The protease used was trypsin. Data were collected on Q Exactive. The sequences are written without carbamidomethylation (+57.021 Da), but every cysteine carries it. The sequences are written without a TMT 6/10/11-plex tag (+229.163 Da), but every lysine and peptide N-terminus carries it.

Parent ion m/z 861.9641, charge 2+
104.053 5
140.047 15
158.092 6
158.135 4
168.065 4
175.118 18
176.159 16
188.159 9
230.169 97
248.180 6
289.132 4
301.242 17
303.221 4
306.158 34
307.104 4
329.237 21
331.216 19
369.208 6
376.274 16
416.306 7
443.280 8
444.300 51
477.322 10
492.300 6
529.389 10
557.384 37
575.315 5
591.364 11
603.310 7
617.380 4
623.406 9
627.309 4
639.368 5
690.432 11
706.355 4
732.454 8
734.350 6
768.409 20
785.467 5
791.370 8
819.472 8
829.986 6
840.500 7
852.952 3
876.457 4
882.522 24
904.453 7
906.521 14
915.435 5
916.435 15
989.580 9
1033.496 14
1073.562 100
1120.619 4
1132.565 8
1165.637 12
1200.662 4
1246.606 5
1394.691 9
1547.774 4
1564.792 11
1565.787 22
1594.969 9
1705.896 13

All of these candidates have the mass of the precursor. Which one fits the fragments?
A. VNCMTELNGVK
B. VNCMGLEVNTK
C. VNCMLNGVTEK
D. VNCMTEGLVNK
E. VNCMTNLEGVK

B = VNCMGLEVNTK. Counting the matched b and y ions gives 8 for A, 17 for B, 8 for C, 8 for D and 8 for E.

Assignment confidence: 99%
Peak identities: 376.274 (y(1)), 477.322 (y(2)), 591.364 (y(3)), 690.432 (y(4)), 819.472 (y(5)), 989.580 (y(7)), 1120.619 (y(8)), 1394.691 (y(10)), 329.237 (b(1)), 443.280 (b(2)), 603.310 (b(3)), 734.350 (b(4)), 791.370 (b(5)), 904.453 (b(6)), 1033.496 (b(7)), 1132.565 (b(8)), 1246.606 (b(9)), 301.242 (a(1)), 575.315 (a(3)), 706.355 (a(4)), 876.457 (a(6)), 852.952 (parent-H2O^2+), 104.053 (imm. M), 230.169 (tag ion)